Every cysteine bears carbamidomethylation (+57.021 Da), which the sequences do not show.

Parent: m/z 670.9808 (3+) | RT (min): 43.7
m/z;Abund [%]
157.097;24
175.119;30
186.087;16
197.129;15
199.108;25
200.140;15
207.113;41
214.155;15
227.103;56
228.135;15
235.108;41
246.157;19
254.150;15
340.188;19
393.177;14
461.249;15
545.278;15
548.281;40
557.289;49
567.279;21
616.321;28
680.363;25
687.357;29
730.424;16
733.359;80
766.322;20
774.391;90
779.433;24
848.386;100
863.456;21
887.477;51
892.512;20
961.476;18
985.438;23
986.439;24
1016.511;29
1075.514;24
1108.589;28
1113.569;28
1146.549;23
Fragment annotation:
  848.386 y8
  733.359 y7
  548.281 y5
  175.119 y1
  1075.514 y10
  1146.549 y11
  766.322 b8
  246.157 y2
  961.476 y9
  461.249 y4
Peptide: ACSTAAGFVANIDGQSTNAR
Match probability: 0.99
Monoisotopic mass: 2009.9225 Da; Share of listed intensity explained: 31%; Bond coverage: 10 of 19; Measured neutral mass: 2009.921 Da; Termini: one end was not made by the enzyme; Residues the ladder does not order: A1-F8, G14-Q15, T17-N18

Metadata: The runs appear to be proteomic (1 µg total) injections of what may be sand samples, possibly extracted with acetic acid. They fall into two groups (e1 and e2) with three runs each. The proteins underwent trypsin digestion. These are HCD spectra.